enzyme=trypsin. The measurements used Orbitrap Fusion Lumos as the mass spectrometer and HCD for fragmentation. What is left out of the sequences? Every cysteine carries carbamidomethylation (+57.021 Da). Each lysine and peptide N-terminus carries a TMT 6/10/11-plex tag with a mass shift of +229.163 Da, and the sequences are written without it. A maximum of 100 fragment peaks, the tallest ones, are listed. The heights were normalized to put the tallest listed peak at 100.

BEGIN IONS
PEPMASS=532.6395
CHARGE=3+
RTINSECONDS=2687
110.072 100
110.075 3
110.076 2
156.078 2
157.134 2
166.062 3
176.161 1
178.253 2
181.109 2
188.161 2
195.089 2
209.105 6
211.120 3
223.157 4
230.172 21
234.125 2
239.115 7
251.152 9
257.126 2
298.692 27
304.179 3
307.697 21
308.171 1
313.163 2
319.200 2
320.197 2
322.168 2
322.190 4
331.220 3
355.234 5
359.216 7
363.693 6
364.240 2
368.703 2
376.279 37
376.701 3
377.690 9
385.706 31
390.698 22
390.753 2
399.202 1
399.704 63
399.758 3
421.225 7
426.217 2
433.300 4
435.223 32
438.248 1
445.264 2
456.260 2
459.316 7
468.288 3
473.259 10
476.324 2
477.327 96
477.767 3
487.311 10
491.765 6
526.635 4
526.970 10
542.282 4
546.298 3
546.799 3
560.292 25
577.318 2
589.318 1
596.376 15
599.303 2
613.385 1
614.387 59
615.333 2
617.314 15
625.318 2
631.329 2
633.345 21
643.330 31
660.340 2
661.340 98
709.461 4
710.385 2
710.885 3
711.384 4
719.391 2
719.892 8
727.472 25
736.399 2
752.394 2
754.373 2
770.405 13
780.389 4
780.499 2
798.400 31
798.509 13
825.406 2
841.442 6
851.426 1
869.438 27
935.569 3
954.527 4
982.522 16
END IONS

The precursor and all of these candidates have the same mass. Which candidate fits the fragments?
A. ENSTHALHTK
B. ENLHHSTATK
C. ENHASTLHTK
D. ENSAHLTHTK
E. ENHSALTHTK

Select A (ENSTHALHTK).

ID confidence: confident, 99%
Fragment matches:
m/z 110.072: Imm-H
m/z 181.109: internal HA-CO
m/z 209.105: internal HA
m/z 211.120: internal TH-CO
m/z 223.157: internal LH-CO
m/z 230.172: tag ion
m/z 239.115: internal TH
m/z 251.152: internal LH
m/z 298.692: y3-H2O++
m/z 307.697: y3++
m/z 322.190: internal HAL
m/z 331.220: a1
m/z 355.234: y4-H2O++
m/z 359.216: b1
m/z 364.240: y4++
m/z 376.279: y1
m/z 390.698: b5-H2O++
m/z 390.753: y5-H2O++
m/z 399.704: b5++
m/z 399.758: y5++
m/z 426.217: b6-H2O++
m/z 435.223: b6++
m/z 445.264: a2
m/z 459.316: y2-H2O
m/z 468.288: y6++
m/z 473.259: b2
m/z 477.327: y2
m/z 491.765: b7++
m/z 526.635: precursor-H2O+++
m/z 542.282: b3-H2O
m/z 560.292: b3
m/z 596.376: y3-H2O
m/z 614.387: y3
m/z 633.345: a4
m/z 643.330: b4-H2O
m/z 661.340: b4
m/z 709.461: y4-H2O
m/z 727.472: y4
m/z 770.405: a5
m/z 780.389: b5-H2O
m/z 780.499: y5-H2O
m/z 798.400: b5
m/z 798.509: y5
m/z 841.442: a6
m/z 851.426: b6-H2O
m/z 869.438: b6
m/z 935.569: y6
m/z 954.527: a7
m/z 982.522: b7